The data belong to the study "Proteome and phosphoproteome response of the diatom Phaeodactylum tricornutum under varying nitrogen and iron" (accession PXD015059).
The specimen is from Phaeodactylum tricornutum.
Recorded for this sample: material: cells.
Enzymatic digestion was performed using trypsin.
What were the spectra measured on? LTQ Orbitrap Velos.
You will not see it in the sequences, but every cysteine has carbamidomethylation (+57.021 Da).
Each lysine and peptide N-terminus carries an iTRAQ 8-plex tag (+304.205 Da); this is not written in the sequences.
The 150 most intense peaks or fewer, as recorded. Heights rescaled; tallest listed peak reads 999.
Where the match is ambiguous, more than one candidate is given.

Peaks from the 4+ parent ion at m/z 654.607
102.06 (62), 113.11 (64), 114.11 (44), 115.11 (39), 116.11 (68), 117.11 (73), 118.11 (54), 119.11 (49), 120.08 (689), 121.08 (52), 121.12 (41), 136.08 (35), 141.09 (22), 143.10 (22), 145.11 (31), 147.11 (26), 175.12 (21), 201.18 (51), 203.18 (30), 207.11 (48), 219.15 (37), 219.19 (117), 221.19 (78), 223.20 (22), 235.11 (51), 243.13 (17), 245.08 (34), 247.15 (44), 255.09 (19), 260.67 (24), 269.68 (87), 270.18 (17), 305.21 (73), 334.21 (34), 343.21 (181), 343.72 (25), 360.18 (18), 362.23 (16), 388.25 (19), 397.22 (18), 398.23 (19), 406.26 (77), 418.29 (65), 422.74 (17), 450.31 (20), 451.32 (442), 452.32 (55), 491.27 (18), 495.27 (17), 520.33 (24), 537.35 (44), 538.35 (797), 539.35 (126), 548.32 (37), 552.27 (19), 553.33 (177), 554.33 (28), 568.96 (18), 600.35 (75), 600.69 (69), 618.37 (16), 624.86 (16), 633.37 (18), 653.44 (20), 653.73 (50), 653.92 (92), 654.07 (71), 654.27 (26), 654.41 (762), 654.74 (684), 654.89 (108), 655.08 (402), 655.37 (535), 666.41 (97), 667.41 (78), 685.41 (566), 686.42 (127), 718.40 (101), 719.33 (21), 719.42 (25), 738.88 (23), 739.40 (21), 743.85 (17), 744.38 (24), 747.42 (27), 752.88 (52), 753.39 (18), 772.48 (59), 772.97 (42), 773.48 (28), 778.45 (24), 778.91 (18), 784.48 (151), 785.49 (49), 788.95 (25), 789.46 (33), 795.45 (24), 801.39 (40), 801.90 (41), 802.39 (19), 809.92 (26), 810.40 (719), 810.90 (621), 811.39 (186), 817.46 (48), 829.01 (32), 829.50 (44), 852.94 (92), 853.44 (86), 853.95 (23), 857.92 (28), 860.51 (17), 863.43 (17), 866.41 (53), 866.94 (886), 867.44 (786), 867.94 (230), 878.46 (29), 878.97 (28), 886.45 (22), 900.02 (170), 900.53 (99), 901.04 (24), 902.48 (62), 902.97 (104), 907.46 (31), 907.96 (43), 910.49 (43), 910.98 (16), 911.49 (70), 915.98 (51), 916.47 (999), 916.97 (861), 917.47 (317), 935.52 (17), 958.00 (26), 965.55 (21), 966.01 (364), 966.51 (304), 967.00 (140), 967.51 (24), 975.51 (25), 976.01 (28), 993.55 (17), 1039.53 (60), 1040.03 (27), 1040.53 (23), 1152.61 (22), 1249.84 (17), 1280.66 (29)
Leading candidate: TFIQ[+0.9840]DEIQSHDIVVFSK
P(correct): 99%
PTMs: deamidation on Q4 | Theoretical neutral mass: 2614.4104 Da | Matched intensity: 64% | Bond coverage: 16 of 16 | Organism: Phaeodactylum tricornutum | Neutral mass: 2614.399 Da | Residues whose order the peaks leave open: none
Identified fragments: 916.47 b13++, 866.94 b12++, 916.97 b13++ 13C, 538.35 y2, 867.44 b12++ 13C, 810.40 b11++, 810.90 b11++ 13C, 685.41 y3, 451.32 y1, 966.01 b14++, 917.47 b13++ 13C2, 966.51 b14++ 13C, 867.94 b12++ 13C2, 811.39 b11++ 13C2, 343.21 y3++, 553.33 b2, 784.48 y4, 967.00 b14++ 13C2, 686.42 y3 13C, 539.35 y2 13C, 666.41 b3, 269.68 y2++, 667.41 y3-H2O, 406.26 b1, 305.21 tag ion, 117.11 reporter ion, 116.11 reporter ion, 113.11 reporter ion, 102.06 immonium E, 902.48 y13-NH3++, 1039.53 b6, 452.32 y1 13C, 118.11 reporter ion, 752.88 b10++, 235.11 FS internal, 785.49 y4 13C, 119.11 reporter ion, 207.11 FS-CO internal, 114.11 reporter ion, 247.15 VF internal, 907.96 b13-NH3++, 910.49 b5, 121.12 reporter ion, 801.90 b11-H2O++ 13C, 801.39 b11-H2O++, 115.11 reporter ion, 219.15 VF-CO internal, 334.21 y3-H2O++, 245.08 Q[+0.9840]D internal, 907.46 b13-H2O++, 1280.66 b8, 857.92 b12-H2O++, 976.01 y14++ 13C, 554.33 b2 13C, 788.95 y11++, 975.51 y14++, 343.72 y3++ 13C, 520.33 y2-H2O, 967.51 b14++ 13C3, 260.67 y2-H2O++, 795.45 b4, 1040.53 b6 13C, 1152.61 b7, 753.39 b10++ 13C, 270.18 y2++ 13C, 243.13 IQ[+0.9840] internal, 624.86 y8++